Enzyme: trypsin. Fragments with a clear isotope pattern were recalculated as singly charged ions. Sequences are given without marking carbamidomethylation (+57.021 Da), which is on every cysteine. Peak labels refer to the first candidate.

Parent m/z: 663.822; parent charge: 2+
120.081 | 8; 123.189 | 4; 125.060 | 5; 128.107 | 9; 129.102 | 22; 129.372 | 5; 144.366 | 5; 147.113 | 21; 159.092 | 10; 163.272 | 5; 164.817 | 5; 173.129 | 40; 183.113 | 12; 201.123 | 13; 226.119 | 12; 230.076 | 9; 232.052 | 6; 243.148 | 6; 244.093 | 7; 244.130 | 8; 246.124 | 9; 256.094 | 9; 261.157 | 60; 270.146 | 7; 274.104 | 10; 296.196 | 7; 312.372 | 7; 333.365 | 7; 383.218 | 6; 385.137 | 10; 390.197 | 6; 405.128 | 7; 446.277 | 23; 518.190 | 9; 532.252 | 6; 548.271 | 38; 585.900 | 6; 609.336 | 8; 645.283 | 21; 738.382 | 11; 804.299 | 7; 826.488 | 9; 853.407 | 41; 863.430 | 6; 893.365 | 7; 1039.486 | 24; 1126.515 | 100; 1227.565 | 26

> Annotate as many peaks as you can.
147.113 y1 | 446.277 y3 | 609.336 y4 | 738.382 y5 | 853.407 y6 | 1039.486 y7 | 1126.515 y8 | 1227.565 y9 | 201.123 b2 | 129.102 y1-H2O | 183.113 b2-H2O | 270.146 b3-H2O | 173.129 a2 | 518.190 SWDE internal | 159.092 immonium W

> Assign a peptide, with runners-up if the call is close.
* VTSWDEYWLK (prob. 99%)

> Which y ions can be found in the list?
y1, y3, y4, y5, y6, y7, y8 and y9.

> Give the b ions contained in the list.
b2.

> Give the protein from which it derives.
Tubulin-specific chaperone C isoform X2 (LOC113497281, A0A7E5VW48, Trichoplusia ni), residues 378 to 387.

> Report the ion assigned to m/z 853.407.
That's y6 at m/z 853.407, in other words the last 6 residues (DEYWLK), charge 1+.